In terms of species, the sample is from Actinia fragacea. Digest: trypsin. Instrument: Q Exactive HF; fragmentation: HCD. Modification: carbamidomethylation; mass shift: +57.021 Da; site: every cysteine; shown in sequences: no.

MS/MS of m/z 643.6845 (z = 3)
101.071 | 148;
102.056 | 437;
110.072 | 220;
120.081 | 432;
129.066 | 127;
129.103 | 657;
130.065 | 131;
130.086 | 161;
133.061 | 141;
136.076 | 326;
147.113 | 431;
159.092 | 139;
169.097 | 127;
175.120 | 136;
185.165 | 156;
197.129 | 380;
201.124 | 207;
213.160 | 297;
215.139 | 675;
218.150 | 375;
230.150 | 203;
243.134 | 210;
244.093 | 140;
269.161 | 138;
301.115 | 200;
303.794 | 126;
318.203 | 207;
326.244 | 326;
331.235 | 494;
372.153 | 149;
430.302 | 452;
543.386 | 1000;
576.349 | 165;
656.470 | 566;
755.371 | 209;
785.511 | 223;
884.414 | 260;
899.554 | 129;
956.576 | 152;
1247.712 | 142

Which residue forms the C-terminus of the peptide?
Lysine, symbol K.

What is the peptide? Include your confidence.
ELTKWDEAGNEIIVLAK (prob. 99%)

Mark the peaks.
147.113 y1+
218.150 y2+
331.235 y3+
430.302 y4+
543.386 y5+
656.470 y6+
785.511 y7+
899.554 y8+
956.576 y9+
243.134 b2+
129.103 y1-H2O+
130.086 y1-NH3+
201.124 y2-NH3+
755.371 b6-H2O+
884.414 b7-H2O+
102.056 a1+
215.139 a2+
101.071 AG-CO internal
129.066 AG internal
185.165 IV-CO internal
213.160 IV internal
230.150 TK internal
244.093 NE internal
301.115 GNE internal
326.244 IIV internal
372.153 EAGN internal
159.092 Imm-W

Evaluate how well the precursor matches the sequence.
Taking 643.6824 as the calculated m/z, the error equals +3.2 ppm.

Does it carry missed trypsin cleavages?
Cleavage was missed after K4, for a total of 1.

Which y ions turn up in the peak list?
y1, y2, y3, y4, y5, y6, y7, y8 and y9.

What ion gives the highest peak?
It is y5+ at m/z 543.386: the last 5 residues (IVLAK), charge 1+.